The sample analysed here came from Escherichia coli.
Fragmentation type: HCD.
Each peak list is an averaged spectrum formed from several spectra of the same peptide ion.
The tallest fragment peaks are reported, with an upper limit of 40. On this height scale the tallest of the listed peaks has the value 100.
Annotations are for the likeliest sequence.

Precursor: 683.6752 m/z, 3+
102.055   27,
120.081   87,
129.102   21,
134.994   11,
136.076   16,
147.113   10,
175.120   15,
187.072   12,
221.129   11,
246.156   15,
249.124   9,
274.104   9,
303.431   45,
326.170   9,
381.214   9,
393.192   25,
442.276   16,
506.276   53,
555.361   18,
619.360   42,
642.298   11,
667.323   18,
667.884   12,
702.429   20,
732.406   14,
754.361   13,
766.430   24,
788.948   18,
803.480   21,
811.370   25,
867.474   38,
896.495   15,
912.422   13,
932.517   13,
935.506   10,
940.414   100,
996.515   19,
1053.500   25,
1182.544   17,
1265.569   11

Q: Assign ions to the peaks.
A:
175.120: y1 +R
246.156: y2 +A
393.192: y3 +M(+15.99)
506.276: y4 +L
619.360: y5 +L
766.430: y6 +F
867.474: y7 +T
996.515: y8 +E
667.323: b5
754.361: b6 +S
811.370: b7 +G
940.414: b8 +E
1053.500: b9 +L
1182.544: b10 +E
642.298: b11++ +T
442.276: y4-CH4SO
555.361: y5-CH4SO
702.429: y6-CH4SO
803.480: y7-CH4SO
932.517: y8-CH4SO
1265.569: b11-H2O
912.422: a8
187.072: int(GE)
221.129: int(TF-CO)
249.124: int(TF)
274.104: int(SGE)
102.055: imm. E
120.081: imm. F
136.076: imm. Y

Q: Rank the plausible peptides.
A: {"RAEYFSGELETFLLM(+15.99)AR": "99%"}